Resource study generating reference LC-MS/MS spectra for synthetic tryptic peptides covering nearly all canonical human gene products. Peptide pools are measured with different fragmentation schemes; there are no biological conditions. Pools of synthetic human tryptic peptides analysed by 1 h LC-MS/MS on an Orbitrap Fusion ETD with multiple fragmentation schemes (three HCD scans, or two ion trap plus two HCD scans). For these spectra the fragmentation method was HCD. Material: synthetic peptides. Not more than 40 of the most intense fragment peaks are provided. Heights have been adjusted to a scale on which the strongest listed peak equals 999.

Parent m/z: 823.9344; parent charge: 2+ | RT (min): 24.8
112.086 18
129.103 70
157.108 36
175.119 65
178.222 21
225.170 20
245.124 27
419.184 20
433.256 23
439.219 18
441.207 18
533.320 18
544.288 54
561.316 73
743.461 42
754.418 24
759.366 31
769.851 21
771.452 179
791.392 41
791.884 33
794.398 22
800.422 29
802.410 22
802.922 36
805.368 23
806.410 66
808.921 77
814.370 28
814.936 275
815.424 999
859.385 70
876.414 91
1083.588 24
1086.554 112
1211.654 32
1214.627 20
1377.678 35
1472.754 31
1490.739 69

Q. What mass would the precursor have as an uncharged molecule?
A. 1645.854 Da, i.e. (m/z − 1.00728) × 2.

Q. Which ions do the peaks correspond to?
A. 112.09 [Imm-R-NH3], 157.11 [y(1)-H2O], 175.12 [y(1)], 245.12 [y(2)-NH3], 419.18 [y(4)-NH3], 433.26 [b(3)], 441.21 [int. PGSAQ], 533.32 [a(4)], 544.29 [b(4)-NH3], 561.32 [b(4)], 743.46 [a(6)], 754.42 [b(6)-NH3], 771.45 [b(6)], 814.94 [prec-H2O++], 815.42 [prec-NH3++], 859.39 [y(9)-NH3], 876.41 [y(9)], 1083.59 [b(10)], 1086.55 [y(11)], 1211.65 [b(11)], 1377.68 [y(13)], 1472.75 [b(14)]

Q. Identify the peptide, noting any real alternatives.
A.
  RLYQPLPGSAQSSSR: high, 99%

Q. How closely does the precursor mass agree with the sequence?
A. Theoretical m/z 823.9341; mass error +0.4 ppm.

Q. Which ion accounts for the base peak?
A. m/z 815.424 is due to prec-NH3++, that is, the whole peptide after loss of ammonia.

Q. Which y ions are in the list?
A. y1, y9, y11 and y13.